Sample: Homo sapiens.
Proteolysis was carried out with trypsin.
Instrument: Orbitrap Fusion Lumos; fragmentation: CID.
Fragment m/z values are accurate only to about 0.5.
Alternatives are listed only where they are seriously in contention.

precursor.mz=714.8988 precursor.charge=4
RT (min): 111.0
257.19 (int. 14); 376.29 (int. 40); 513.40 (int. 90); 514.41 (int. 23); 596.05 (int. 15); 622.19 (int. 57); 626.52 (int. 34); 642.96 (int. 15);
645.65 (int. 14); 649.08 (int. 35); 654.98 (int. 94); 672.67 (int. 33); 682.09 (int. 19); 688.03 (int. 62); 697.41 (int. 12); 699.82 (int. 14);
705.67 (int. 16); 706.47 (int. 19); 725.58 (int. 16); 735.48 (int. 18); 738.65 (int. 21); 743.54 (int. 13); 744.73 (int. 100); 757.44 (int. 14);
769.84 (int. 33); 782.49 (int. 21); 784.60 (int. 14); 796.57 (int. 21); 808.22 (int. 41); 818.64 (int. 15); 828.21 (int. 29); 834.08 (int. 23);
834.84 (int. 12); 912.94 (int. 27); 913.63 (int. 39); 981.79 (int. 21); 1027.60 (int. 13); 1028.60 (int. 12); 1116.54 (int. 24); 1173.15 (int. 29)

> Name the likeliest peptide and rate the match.
1. [TMT6plex]-LQLEAENYEGHTPLHVAVIHK[TMT6plex], probability 0.99

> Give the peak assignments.
y2++	257.19
y1	376.29
y2	513.40
y2 iso1	514.41
b8++	596.05
y9++	622.19
y3	626.52
y15+++	649.08
b15+++	654.98
y10++	672.67
b16+++	688.03
y4	725.58
b18+++	744.73
b11++	757.44
y12++	769.84
b19+++	782.49
b5	784.60
y5	796.57
b12++	808.22
b20+++	828.21
y13++	834.08
b14++	912.94
b15++	981.79
b7	1027.60
b18++	1116.54